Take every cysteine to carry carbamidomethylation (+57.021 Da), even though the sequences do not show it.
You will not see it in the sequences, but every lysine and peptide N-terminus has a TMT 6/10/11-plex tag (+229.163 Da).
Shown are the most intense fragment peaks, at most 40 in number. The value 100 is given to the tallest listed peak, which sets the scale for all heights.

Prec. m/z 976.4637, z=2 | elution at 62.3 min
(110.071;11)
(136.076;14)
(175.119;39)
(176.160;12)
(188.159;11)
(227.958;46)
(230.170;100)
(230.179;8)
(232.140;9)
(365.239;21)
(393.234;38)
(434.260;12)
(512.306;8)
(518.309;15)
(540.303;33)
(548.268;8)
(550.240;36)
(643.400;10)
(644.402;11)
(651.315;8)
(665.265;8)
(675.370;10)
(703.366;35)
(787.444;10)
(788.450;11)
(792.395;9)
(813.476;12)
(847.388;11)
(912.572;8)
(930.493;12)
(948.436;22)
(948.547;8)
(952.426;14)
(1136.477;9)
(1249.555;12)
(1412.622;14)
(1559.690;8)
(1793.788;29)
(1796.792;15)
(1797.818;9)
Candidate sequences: {"YFYLNQGATDCASGR": "99%"}
Elemental formula: C82[13C]4H127N22[15N]O27S; Monoisotopic mass: 1950.9097 Da; Intensity explained: 57%; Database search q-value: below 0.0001; Order taken from the database: Q6-T9, C11-S13
Assigned peaks:
* 175.119 = y1
* 232.140 = y2
* 550.240 = y5
* 665.265 = y6
* 1136.477 = y11
* 1249.555 = y12
* 1412.622 = y13
* 1559.690 = y14
* 393.234 = b1
* 540.303 = b2
* 703.366 = b3
* 930.493 = b5
* 365.239 = a1
* 512.306 = a2
* 675.370 = a3
* 136.076 = immonium Y
* 230.170 = tag ion

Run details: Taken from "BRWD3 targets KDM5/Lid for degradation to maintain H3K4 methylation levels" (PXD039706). Source species: Drosophila melanogaster. Experimental condition: material: embryos; time: 18-24 h after egg laying; extract: anti-HA immunoprecipitation; mixed conditions: BRWD3-HA IP and Oregon-R control IP, 3 replicates each. Proteolysis was carried out with trypsin. Acquired on Orbitrap Fusion with HCD.